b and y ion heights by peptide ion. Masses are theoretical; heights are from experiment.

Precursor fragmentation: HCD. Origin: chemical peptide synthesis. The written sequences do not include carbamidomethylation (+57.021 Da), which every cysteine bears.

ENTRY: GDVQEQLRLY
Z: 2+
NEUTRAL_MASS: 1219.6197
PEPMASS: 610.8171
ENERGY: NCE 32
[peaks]
(173.056 6%) b2
(182.081 66%) y1
(272.124 14%) b3
(295.165 53%) y2
(411.229 18%) y6²⁺
(451.266 42%) y3
(564.350 31%) y4
(692.409 49%) y5
(821.452 100%) y6
(926.469 21%) b8
(949.510 54%) y7
END

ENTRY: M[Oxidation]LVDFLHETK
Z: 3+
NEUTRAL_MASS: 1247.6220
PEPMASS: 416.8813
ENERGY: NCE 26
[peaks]
(147.113 7%) y1
(248.160 28%) y2
(257.635 26%) y4²⁺
(261.127 15%) b2
(314.177 17%) y5²⁺
(360.195 11%) b3
(377.203 13%) y3
(387.711 41%) y6²⁺
(436.720 4%) b7²⁺
(445.224 65%) y7²⁺
(475.222 5%) b4
(494.759 100%) y8²⁺
(501.242 3%) b8²⁺
(514.262 51%) y4
(551.301 19%) y9²⁺
(622.291 4%) b5
(627.346 16%) y5
(735.375 2%) b6
(774.414 18%) y6
(872.433 2%) b7
(889.441 27%) y7
(988.510 1%) y8
END

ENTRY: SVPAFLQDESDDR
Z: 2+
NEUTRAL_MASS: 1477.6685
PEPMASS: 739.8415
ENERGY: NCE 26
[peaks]
(175.119 2%) y1
(187.108 2%) b2
(284.160 1%) b3
(290.146 4%) y2
(355.198 1%) b4
(492.205 1%) y4
(562.746 1%) y9²⁺
(621.247 1%) y5
(646.791 100%) y11²⁺
(696.326 1%) y12²⁺
(736.274 4%) y6
(864.333 6%) y7
(977.417 7%) y8
(1124.485 7%) y9
(1195.523 2%) y10
(1292.575 10%) y11
END

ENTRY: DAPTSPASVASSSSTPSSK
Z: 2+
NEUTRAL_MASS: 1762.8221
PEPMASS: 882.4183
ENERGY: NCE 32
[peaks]
(147.113 2%) y1
(187.071 3%) b2
(234.145 3%) y2
(284.124 6%) b3
(321.177 2%) y3
(385.172 5%) b4
(418.230 44%) y4
(434.206 1%) y9²⁺
(472.204 7%) b5
(519.277 6%) y5
(606.309 7%) y6
(640.294 3%) b7
(646.820 19%) y14²⁺
(690.336 7%) y15²⁺
(693.341 12%) y7
(727.326 2%) b8
(780.373 19%) y8
(789.386 44%) y17²⁺
(826.394 3%) b9
(867.405 30%) y9
(938.443 50%) y10
(1037.511 17%) y11
(1124.543 25%) y12
(1195.580 10%) y13
(1292.633 100%) y14
(1379.665 20%) y15
(1480.713 9%) y16
(1577.765 2%) y17
END

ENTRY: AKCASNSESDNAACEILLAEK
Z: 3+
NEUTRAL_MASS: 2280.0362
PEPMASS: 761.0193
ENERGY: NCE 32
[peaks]
(147.113 23%) y1
(200.139 22%) b2
(276.155 27%) y2
(347.193 69%) y3
(360.170 17%) b3
(424.682 2%) b8²⁺
(431.207 16%) b4
(460.277 69%) y4
(468.198 3%) b9²⁺
(488.263 22%) y8²⁺
(518.239 8%) b5
(523.781 2%) y9²⁺
(525.711 6%) b10²⁺
(559.300 5%) y10²⁺
(573.361 64%) y5
(582.733 16%) b11²⁺
(618.251 34%) b12²⁺
(632.282 13%) b6
(653.770 3%) b13²⁺
(686.445 42%) y6
(719.314 8%) b7
(798.307 3%) b15²⁺
(815.487 54%) y7
(848.357 12%) b8
(935.389 6%) b9
(975.518 100%) y8
(1046.555 66%) y9
(1050.416 22%) b10
(1117.592 14%) y10
(1164.459 9%) b11
(1231.635 5%) y11
(1235.496 7%) b12
(1306.533 8%) b13
(1346.662 2%) y12
(1433.694 2%) y13
END

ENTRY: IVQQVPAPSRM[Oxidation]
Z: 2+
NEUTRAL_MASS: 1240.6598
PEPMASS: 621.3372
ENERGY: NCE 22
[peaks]
(166.053 1%) y1
(213.160 3%) b2
(322.154 1%) y2
(337.668 2%) y6²⁺
(341.218 7%) b3
(387.202 1%) y7²⁺
(409.186 1%) y3
(451.232 1%) y8²⁺
(469.277 14%) b4
(506.239 10%) y4
(515.261 10%) y9²⁺
(538.814 1%) b10²⁺
(564.795 1%) y10²⁺
(568.345 42%) b5
(577.276 1%) y5
(665.398 1%) b6
(674.329 100%) y6
(736.435 2%) b7
(773.397 8%) y7
(901.456 7%) y8
(920.520 1%) b9
(1029.515 3%) y9
(1128.583 1%) y10
END

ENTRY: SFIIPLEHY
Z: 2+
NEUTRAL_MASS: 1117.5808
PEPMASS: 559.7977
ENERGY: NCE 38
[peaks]
(182.081 19%) y1
(235.108 100%) b2
(319.140 79%) y2
(329.663 10%) y5²⁺
(348.192 27%) b3
(448.183 21%) y3
(561.267 9%) y4
(658.320 80%) y5
(771.404 17%) y6
(884.488 3%) y7
END

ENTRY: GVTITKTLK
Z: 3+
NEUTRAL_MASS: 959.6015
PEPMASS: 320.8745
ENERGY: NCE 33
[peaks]
(147.113 100%) y1
(157.097 14%) b2
(245.173 34%) y4²⁺
(258.145 4%) b3
(260.197 22%) y2
(295.697 2%) y5²⁺
(352.239 7%) y6²⁺
(361.245 43%) y3
(371.229 9%) b4
(402.763 2%) y7²⁺
(489.340 13%) y4
(590.387 64%) y5
(703.471 6%) y6
END

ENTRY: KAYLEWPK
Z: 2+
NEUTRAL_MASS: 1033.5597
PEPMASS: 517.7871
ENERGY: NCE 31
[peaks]
(147.113 26%) y1
(200.139 12%) b2
(244.166 94%) y2
(363.203 6%) b3
(396.208 2%) b6²⁺
(418.221 3%) y6²⁺
(430.245 35%) y3
(476.287 5%) b4
(559.287 22%) y4
(605.329 16%) b5
(672.372 26%) y5
(791.409 31%) b6
(835.435 88%) y6
(888.461 5%) b7
(906.472 100%) y7
END

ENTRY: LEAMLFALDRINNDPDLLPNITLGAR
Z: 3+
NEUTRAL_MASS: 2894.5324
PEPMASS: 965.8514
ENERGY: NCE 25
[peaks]
(175.119 4%) y1
(243.134 15%) b2
(303.178 4%) y3
(314.171 23%) b3
(416.262 2%) y4
(421.248 25%) y8²⁺
(445.212 12%) b4
(477.790 6%) y9²⁺
(517.309 6%) y5
(558.296 8%) b5
(580.810 2%) b10²⁺
(630.393 2%) y6
(640.372 12%) y12²⁺
(694.374 2%) b12²⁺
(705.364 4%) b6
(744.436 2%) y7
(776.401 6%) b7
(808.909 8%) b14²⁺
(841.489 100%) y8
(857.435 2%) b15²⁺
(889.485 2%) b8
(914.949 11%) b16²⁺
(946.521 5%) y17²⁺
(954.573 13%) y9
(971.491 7%) b17²⁺
(1004.035 10%) y18²⁺
(1028.033 3%) b18²⁺
(1060.577 14%) y19²⁺
(1067.657 4%) y10
(1096.095 18%) y20²⁺
(1160.613 5%) b10
(1169.629 28%) y21²⁺
(1226.171 12%) y22²⁺
(1273.697 8%) b11
(1279.737 19%) y12
(1291.692 5%) y23²⁺
(1327.210 8%) y24²⁺
(1616.810 8%) b14
END

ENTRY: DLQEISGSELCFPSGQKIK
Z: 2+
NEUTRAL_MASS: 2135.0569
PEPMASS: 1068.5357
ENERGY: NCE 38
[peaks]
(147.113 14%) y1
(229.118 48%) b2
(260.197 10%) y2
(357.177 67%) b3
(388.292 15%) y3
(486.219 87%) b4
(516.350 4%) y4
(573.372 15%) y5
(599.304 5%) b5
(660.404 6%) y6
(757.457 100%) y7
(904.525 27%) y8
(1064.556 21%) y9
(1177.640 19%) y10
(1306.682 5%) y11
(1393.714 6%) y12
(1450.736 14%) y13
(1537.768 27%) y14
END

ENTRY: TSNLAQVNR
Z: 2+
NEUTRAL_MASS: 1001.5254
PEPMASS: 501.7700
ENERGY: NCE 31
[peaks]
(175.119 62%) y1
(189.087 22%) b2
(289.162 7%) y2
(303.130 18%) b3
(388.230 19%) y3
(416.214 12%) b4
(516.289 42%) y4
(587.326 100%) y5
(615.310 5%) b6
(700.410 28%) y6
(814.453 30%) y7
END

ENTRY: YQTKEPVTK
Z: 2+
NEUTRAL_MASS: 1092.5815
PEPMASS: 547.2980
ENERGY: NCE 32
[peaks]
(147.113 69%) y1
(248.160 32%) y2
(292.129 46%) b2
(444.282 26%) y4
(650.314 20%) b5
(802.467 100%) y7
(930.525 18%) y8
END

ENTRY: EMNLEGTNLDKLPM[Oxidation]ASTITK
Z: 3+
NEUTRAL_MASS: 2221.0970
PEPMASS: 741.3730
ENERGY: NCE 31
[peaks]
(147.113 16%) y1
(248.160 28%) y2
(261.090 22%) b2
(361.245 3%) y3
(375.133 24%) b3
(432.728 27%) y8²⁺
(553.318 6%) y10²⁺
(724.395 20%) y13²⁺
(767.397 5%) y7
(803.429 59%) y15²⁺
(864.450 100%) y8
(867.951 48%) y16²⁺
(924.493 8%) y17²⁺
(977.534 12%) y9
(981.514 24%) y18²⁺
(1220.656 5%) y11
END